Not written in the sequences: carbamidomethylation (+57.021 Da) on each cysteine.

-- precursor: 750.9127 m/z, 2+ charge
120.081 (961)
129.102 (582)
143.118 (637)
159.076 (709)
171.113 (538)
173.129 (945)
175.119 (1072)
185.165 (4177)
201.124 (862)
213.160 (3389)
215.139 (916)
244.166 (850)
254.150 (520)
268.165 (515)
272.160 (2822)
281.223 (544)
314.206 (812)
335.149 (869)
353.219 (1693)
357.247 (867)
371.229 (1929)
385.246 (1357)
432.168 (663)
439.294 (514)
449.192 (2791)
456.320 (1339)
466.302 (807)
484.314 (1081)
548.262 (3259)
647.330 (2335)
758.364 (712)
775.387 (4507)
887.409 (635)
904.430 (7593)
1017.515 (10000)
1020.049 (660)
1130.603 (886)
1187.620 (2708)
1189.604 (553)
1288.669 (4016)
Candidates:
#1 VLTGILEQVVNCR | 0.99
Mods: only the fixed ones
Theoretical neutral mass: 1499.8130 Da
Mass error: -1.4 ppm
Intensity explained: 89%
Backbone bonds with an ion: 11 of 12
Protein match: Vacuolar protein sorting-associated protein 35 (VPS35, Q96QK1)
Organism: Homo sapiens
Observed mass: 1499.811 Da
Order not shown by the fragments: V1-L2
Identified fragments: GI-CO internal (143.118), TG internal (159.076), GI internal (171.113), y1 (175.119), a2 (185.165), b2 (213.160), LT internal (215.139), LTG-H2O internal (254.150), LTG internal (272.160), b3 (314.206), y2 (335.149), b4-H2O (353.219), b4 (371.229), LTGI internal (385.246), y3-NH3 (432.168), y3 (449.192), a5 (456.320), b5-H2O (466.302), b5 (484.314), y4 (548.262), y5 (647.330), y6-NH3 (758.364), y6 (775.387), y7-NH3 (887.409), y7 (904.430), y8 (1017.515), y9 (1130.603), y10 (1187.620), y11 (1288.669)

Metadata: The sample was taken from Homo sapiens. Note that fragmentation was by HCD.